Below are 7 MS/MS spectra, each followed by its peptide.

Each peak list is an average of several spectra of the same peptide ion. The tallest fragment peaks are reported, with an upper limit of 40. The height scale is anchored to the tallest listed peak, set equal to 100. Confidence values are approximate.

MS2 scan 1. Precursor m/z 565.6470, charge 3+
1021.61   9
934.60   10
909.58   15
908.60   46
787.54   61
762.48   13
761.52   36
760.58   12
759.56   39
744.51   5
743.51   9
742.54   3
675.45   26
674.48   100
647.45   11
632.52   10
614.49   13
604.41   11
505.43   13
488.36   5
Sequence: RLGEFALFEQPFIK (90%)
Marked peaks:
614.49,y5-H2O
632.52,y5
674.48,b6
675.45,b6 isotope
743.51,y6-H2O
761.52,y6
762.48,y6 isotope
787.54,b7
908.60,y7
909.58,y7 isotope
934.60,b8
1021.61,y8

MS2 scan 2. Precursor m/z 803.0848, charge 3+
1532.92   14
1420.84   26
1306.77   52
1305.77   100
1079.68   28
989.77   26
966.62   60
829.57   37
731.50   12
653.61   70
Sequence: STVAATAAMAINPELHVEALQNR (90%)
Marked peaks:
653.61,y11^2+
829.57,y7
966.62,y8
989.77,y18^2+
1079.68,y9
1305.77,y11
1306.77,y11 isotope
1532.92,y13

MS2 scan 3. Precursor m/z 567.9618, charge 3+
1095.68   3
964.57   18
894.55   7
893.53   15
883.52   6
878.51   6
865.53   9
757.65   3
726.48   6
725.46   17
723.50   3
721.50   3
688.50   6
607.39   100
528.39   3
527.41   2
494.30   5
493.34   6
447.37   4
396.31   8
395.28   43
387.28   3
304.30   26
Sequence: VANVHGFVSALPDGYR (90%)
Marked peaks:
304.30,y5^2+
395.28,y3
396.31,y3 isotope
447.37,b9-H2O^2+
607.39,y5
725.46,b7
726.48,b7 isotope
757.65,y14-H2O^2+
878.51,y8
893.53,b9-H2O
964.57,b10-H2O
1095.68,b11

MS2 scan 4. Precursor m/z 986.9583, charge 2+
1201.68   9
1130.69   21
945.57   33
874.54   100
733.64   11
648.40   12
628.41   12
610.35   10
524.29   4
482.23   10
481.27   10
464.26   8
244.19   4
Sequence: SEGPQESGANAAPELSTAEK (90%)
Marked peaks:
481.27,b5-H2O
610.35,b6-H2O
628.41,b6
648.40,y6
874.54,y8
945.57,y9
1130.69,y11
1201.68,y12

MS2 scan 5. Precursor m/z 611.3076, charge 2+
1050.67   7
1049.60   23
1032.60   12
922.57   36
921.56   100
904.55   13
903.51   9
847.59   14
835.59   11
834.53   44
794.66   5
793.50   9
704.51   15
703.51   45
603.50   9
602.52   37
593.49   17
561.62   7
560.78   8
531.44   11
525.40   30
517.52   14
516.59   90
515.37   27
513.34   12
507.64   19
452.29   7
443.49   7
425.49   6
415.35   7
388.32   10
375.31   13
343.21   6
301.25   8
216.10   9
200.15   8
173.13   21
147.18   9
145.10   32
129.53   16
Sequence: TAQSMTARPMK (99%)
Marked peaks:
145.10,a2
147.18,y1
173.13,b2
301.25,b3
343.21,y6-H2O^2+
375.31,y3
388.32,b4
415.35,b8-H2O^2+
452.29,y8-H2O^2+
513.34,y4-H2O
516.59,y9-H2O^2+
525.40,y9^2+
531.44,y4
560.78,y10^2+
703.51,y6
704.51,y6 isotope
834.53,y7
835.59,y7 isotope
847.59,b8
903.51,y8-H2O
904.55,y8-NH3
921.56,y8
922.57,y8 isotope
1032.60,y9-NH3
1049.60,y9
1050.67,y9 isotope

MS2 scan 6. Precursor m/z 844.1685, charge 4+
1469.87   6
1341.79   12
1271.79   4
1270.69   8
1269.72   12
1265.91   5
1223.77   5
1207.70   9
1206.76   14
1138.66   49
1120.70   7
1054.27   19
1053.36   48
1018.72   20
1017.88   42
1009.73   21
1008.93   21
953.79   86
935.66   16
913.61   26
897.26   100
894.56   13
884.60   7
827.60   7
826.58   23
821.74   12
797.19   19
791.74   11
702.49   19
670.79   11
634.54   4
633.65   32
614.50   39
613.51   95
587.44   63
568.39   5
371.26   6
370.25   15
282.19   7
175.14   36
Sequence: RFVPLPDSPEMAQLEADPDRFFLDTVPDR (99%)
Marked peaks:
175.14,y1
370.25,y3-NH3
587.44,y5
613.51,b5
614.50,b5 isotope
633.65,y10^2+
670.79,b12^2+
702.49,y6
791.74,b14^2+
797.19,y13^2+
821.74,y21^3+
884.60,a8
894.56,b8-H2O
897.26,y15^2+
953.79,y16^2+
1008.93,y17-H2O^2+ or y17-NH3^2+
1009.73,b9
1017.88,y17^2+
1053.36,y18^2+
1120.70,b10-H2O
1138.66,b10
1206.76,b21^2+
1265.91,y10
1269.72,b11
1270.69,b11 isotope

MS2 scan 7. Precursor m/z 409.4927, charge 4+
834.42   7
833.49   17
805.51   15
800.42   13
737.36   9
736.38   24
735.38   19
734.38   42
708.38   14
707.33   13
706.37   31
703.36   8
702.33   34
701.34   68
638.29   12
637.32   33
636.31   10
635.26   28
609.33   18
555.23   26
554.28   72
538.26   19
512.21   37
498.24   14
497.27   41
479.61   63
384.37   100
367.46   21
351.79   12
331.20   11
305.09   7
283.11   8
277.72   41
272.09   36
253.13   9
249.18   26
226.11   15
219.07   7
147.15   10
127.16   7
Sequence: TPLRPGGGVVFGPKPR (99%)
Marked peaks:
249.18,y4^2+
272.09,y2
277.72,y5^2+
283.11,b5^2+
479.61,y14^3+
497.27,y4
498.24,y4 isotope
512.21,y15^3+
554.28,y5
555.23,y5 isotope
609.33,b13-H2O^2+
701.34,y6
702.33,y6 isotope
736.38,b8
737.36,b8 isotope
800.42,y7

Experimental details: Origin (species): Zea mays. Peptides were fragmented with HCD. Expect fragment mass errors of up to 0.5 m/z.